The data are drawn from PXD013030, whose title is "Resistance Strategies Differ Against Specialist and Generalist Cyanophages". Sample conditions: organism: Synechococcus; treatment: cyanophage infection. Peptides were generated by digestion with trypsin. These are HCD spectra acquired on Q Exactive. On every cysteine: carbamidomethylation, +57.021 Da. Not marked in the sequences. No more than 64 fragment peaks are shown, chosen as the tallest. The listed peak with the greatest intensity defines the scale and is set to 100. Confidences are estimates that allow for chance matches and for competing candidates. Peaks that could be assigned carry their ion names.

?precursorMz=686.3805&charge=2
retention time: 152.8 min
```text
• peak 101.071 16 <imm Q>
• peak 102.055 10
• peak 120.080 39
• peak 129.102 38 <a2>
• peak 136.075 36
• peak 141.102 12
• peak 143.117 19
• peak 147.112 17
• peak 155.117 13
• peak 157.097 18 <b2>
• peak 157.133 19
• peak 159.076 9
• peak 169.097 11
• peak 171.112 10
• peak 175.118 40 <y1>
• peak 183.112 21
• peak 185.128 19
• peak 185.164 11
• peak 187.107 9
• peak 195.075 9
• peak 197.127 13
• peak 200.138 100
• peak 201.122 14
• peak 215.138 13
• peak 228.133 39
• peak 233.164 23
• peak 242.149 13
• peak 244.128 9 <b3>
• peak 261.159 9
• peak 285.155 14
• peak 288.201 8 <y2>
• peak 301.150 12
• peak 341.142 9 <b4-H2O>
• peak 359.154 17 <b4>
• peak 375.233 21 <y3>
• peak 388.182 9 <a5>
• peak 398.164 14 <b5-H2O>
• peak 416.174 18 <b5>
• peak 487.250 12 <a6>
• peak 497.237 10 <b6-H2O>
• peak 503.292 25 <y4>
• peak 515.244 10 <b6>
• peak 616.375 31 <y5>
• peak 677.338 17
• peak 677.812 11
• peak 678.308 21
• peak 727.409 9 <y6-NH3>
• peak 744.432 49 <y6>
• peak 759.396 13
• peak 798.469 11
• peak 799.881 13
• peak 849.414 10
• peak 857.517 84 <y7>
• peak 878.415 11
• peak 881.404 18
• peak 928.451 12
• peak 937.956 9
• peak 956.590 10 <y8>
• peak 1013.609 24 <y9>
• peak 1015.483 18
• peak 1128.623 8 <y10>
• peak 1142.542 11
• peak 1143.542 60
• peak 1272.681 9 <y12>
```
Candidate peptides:
1) VGSDGVLQLQSIR, probability 99%
PTMs: none
Molecular formula: C58H102N18O20
Precursor error: -3.9 ppm
Bond coverage: 12 of 12
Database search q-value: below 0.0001
Measured neutral mass: 1370.746 Da